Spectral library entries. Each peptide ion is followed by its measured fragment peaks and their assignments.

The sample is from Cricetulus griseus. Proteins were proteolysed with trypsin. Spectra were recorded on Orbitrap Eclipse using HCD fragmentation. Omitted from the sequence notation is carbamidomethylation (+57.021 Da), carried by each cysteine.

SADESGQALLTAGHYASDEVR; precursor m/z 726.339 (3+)
1) 159.076 49 = b2+
2) 169.133 26
3) 175.118 13 = y1+
4) 197.128 10
5) 217.081 18 = int ES
6) 240.098 10
7) 245.076 31 = int DE
8) 258.107 14
9) 273.120 9 = int SGQ
10) 274.103 43 = b3+
11) 274.186 17 = y2+
12) 332.108 10 = int DES
13) 337.151 8
14) 344.155 10 = int SGQA
15) 403.226 10 = y3+
16) 500.277 33
17) 603.281 21 = y11++
18) 659.820 28 = y12++
19) 676.326 18 = y6+
20) 716.363 27 = y13++
21) 740.355 22
22) 751.880 44 = y14++
23) 807.393 11 = y15-NH3++
24) 815.912 9 = y15++
25) 839.388 25 = y7+
26) 844.422 57 = y16++
27) 887.939 58 = y17++
28) 943.457 9 = y18-H2O++
29) 946.483 10
30) 949.497 20
31) 952.457 18 = y18++
32) 976.448 16 = y8+
33) 999.544 100
34) 1009.974 31 = y19++
35) 1033.466 37 = y9+
36) 1104.504 30 = y10+
37) 1195.664 44
38) 1205.552 46 = y11+
39) 1318.634 28 = y12+
40) 1431.719 13 = y13+
Estimated probability: 0.99

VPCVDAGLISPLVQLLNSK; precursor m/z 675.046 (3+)
1) 183.149 26 = int PL-CO
2) 197.129 12 = b2+
3) 201.122 13 = int IS
4) 211.144 26 = int PL
5) 215.139 10
6) 234.145 13 = y2+
7) 243.134 9
8) 244.164 10
9) 285.134 17
10) 298.174 11 = int ISP
11) 341.219 13 = int LVQ
12) 348.187 24 = y3+
13) 357.159 33 = b3+
14) 461.270 23 = y4+
15) 472.184 32 = int PCVD
16) 497.746 12
17) 506.315 48 = y9++
18) 571.259 11 = b5+
19) 574.356 33 = y5+
20) 685.384 25 = y6-NH3+
21) 698.331 26
22) 699.311 51 = b7+
23) 702.419 48 = y6+
24) 713.328 18
25) 784.392 29
26) 801.480 55 = y7+
27) 811.416 24
28) 812.396 100 = b8+
29) 828.446 16
30) 914.565 24 = y8+
31) 925.487 20 = b9+
32) 994.480 28
33) 995.521 19
34) 1011.620 74 = y9+
35) 1064.544 13
36) 1065.540 14
37) 1081.591 11
38) 1082.576 10
39) 1098.653 36 = y10+
40) 1099.635 28
Estimated probability: 0.99